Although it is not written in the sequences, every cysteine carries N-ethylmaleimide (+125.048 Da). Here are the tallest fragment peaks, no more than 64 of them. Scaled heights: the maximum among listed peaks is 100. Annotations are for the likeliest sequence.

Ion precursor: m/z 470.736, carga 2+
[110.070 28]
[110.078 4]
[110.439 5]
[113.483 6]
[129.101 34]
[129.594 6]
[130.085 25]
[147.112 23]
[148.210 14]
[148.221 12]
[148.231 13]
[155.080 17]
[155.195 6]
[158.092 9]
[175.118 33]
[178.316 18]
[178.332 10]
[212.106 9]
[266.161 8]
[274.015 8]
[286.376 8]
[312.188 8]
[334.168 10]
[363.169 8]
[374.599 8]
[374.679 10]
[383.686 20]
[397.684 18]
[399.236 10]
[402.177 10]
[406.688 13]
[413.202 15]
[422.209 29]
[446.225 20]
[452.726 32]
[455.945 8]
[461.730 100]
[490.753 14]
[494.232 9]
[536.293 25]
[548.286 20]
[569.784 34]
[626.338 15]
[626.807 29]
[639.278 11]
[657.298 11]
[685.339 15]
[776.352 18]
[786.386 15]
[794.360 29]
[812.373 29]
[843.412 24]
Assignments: immonium H 110.070, y1-H2O 129.101, y1-NH3 130.085, y1 147.112, b2 155.080, y2-H2O 266.161, y5-H2O++ 334.168, b7++ 397.684, HTY internal 402.177, y7-H2O++ 413.202, y7++ 422.209, prec-H2O++ 461.730, b5 494.232, y4 548.286, b6-H2O 639.278, b6 657.298, y5 685.339, b7-H2O 776.352, y6 786.386, b7 794.360, y7 843.412
Leading candidate: PGTHTYHK (0.99)
Elemental formula: C42H61N13O12 | Bond coverage: 7 of 7 | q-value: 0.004 | Neutral mass: 939.457 Da | Stretches of unproven order: none

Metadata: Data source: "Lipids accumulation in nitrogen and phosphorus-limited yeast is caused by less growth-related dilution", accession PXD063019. The study covers Yarrowia lipolytica and Rhodotorula toruloides. Peptides were produced with trypsin as the protease. Fragmentation by HCD.